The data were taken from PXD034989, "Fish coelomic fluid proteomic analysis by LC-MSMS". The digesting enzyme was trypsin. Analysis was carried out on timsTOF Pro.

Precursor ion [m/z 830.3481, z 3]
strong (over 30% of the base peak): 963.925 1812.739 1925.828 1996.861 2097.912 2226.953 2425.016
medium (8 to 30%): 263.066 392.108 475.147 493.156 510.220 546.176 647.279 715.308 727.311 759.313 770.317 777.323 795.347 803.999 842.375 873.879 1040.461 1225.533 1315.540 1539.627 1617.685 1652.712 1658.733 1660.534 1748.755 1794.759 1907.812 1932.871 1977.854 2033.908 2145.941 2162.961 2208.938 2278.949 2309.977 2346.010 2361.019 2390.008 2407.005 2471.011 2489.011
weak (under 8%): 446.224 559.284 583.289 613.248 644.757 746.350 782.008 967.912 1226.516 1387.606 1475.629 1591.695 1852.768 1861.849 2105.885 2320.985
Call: DM[+15.9949]ETALC[+57.0215]LSHDFFC[+57.0215]VHSEM[+15.9949]K (prob. 99%)
Chemical formula: C104H157N27O36S4
Theoretical neutral mass: 2488.0167 Da
Error: +2.3 ppm
Bond coverage: 11 of 19
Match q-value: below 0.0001
Residues whose order the peaks leave open: D1-M2, S9-H10, D11-C14, S17-K20
Peak labels: {"263.07": "b2", "392.11": "b3", "446.22": "y4-64", "475.15": "b4-18", "493.16": "b4", "510.22": "y4", "647.28": "y5", "746.35": "y6", "770.32": "y12^2+", "842.38": "y7-64", "1040.46": "y17-18^2+", "1315.54": "y10", "1475.63": "y12-64", "1539.63": "y12", "1652.71": "y13", "1812.74": "y14", "1907.81": "y15-18", "1925.83": "y15", "1932.87": "y16-64", "1996.86": "y16", "2033.91": "y17-64", "2097.91": "y17", "2162.96": "y18-64", "2208.94": "y18-18", "2226.95": "y18", "2309.98": "y19-64", "2489.01": "p"}